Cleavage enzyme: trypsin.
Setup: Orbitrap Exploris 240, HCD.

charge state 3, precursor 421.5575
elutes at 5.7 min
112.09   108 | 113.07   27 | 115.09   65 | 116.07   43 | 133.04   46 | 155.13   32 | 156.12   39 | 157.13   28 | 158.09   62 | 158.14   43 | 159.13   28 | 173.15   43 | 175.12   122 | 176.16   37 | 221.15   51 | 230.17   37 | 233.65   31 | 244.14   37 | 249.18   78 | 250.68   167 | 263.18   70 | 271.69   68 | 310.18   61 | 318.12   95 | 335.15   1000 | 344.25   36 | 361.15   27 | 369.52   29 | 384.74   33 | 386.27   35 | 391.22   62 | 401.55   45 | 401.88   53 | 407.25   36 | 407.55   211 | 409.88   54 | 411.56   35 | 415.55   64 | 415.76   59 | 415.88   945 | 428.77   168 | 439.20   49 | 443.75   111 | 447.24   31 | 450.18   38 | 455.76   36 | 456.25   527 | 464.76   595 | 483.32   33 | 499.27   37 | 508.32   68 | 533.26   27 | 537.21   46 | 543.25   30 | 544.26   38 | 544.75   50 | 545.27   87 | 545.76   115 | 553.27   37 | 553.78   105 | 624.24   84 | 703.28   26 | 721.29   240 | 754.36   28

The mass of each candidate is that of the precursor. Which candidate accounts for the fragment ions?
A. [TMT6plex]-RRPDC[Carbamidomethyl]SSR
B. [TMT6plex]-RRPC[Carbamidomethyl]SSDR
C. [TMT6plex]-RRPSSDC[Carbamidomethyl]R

C; [TMT6plex]-RRPSSDC[Carbamidomethyl]R.

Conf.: firm, 99%
Explained peaks: 335.15 (y(2)); 415.88 (precursor-NH3^3+); 464.76 (b(6)^2+); 456.25 (b(6)-NH3^2+); 721.29 (y(6)); 175.12 (y(1)); 112.09 (immonium R-NH3); 318.12 (y(2)-NH3); 624.24 (y(5)); 263.18 (b(2)-NH3^2+); 271.69 (b(2)^2+); 415.55 (precursor-H2O^3+); 158.09 (y(1)-NH3); 439.20 (y(7)^2+); 133.04 (immonium C(cam)); 537.21 (y(4)); 450.18 (y(3)); 230.17 (intact tag); 455.76 (b(6)-H2O^2+); 407.25 (b(5)^2+); 386.27 (b(1)); 361.15 (y(6)^2+); 703.28 (y(6)-H2O)